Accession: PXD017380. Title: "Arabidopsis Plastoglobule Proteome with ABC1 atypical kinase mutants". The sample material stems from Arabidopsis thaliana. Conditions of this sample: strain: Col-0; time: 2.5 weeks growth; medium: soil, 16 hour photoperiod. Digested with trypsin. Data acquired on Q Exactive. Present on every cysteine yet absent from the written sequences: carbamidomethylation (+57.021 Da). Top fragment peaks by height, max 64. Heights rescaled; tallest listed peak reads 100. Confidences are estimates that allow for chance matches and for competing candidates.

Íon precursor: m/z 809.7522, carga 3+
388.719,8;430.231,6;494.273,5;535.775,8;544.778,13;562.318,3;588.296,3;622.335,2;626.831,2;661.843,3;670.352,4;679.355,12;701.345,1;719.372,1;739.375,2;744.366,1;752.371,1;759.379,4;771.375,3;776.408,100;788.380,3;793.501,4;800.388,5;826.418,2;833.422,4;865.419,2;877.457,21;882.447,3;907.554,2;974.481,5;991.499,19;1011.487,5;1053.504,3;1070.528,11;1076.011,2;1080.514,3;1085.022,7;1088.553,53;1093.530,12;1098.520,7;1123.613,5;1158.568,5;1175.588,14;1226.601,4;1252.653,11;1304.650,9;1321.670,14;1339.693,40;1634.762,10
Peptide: IKFYKLNTDESPNTPGQYGVR
How sure: 0.99
Chemical formula: C109H167N29O34
Theoretical neutral mass: 2426.2230 Da
Share of listed intensity explained: 87%
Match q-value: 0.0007
Neutral mass: 2426.235 Da
Residues whose order the peaks leave open: I1-K2, F3-L6, T8-D9, Y18-R21
Marked peaks: y8-H2O++ (430.23), y4 (494.27), y10-H2O++ (535.78), y10++ (544.78), b9++ (562.32), y11++ (588.30), y5 (622.34), b10++ (626.83), b11-NH3++ (661.84), b11++ (670.35), y6 (679.36), y7-NH3 (759.38), y7 (776.41), b6 (793.50), b14++ (826.42), y16-H2O++ (865.42), y8 (877.46), b7 (907.55), y9-NH3 (974.48), y9 (991.50), y18-NH3++ (1011.49), y10-H2O (1070.53), y19-NH3++ (1085.02), y10 (1088.55), y19++ (1093.53), b9 (1123.61), y11-NH3 (1158.57), y11 (1175.59), b10 (1252.65), b11-H2O (1321.67), b11 (1339.69), y15 (1634.76)